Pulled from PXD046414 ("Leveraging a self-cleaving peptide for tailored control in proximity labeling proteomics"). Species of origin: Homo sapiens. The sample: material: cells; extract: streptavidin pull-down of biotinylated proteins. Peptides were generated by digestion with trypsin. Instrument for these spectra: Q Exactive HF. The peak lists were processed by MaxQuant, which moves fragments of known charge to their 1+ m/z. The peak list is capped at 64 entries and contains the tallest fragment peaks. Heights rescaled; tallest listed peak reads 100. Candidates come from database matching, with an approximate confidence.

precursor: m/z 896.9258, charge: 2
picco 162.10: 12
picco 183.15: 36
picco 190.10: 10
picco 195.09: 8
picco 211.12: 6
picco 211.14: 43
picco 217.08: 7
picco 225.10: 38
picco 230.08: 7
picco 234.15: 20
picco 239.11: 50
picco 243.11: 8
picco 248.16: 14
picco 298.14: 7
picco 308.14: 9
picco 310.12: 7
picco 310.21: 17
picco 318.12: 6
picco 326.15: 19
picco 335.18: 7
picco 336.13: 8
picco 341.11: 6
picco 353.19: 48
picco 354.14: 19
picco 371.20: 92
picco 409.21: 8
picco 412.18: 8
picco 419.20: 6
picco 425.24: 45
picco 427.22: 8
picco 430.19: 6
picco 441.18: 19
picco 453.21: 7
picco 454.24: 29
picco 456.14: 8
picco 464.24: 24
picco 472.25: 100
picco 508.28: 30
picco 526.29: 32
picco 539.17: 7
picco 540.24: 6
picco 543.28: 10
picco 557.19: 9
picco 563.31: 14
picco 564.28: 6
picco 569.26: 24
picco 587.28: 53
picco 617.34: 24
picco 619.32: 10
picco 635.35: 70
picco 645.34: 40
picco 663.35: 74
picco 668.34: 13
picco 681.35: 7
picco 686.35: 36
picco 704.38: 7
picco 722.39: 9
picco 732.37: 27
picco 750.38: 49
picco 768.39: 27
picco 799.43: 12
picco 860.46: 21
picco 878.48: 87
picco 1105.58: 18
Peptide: EDNDTINDSLIVSETK (confidence 90%)
Modifications: none
Precursor error: -0.2 ppm
Backbone bonds with an ion: 4 of 15
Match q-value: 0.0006
Organism: Homo sapiens
Measured neutral mass: 1791.837 Da
Residues the ladder does not order: E1-I6, N7-I11, S13-E14, T15-K16
Annotated peaks: 217.08 a2, 248.16 y2, 341.11 b3-H2O, 456.14 b4-H2O, 464.24 y4, 557.19 b5-H2O, 563.31 y5, 1105.58 y10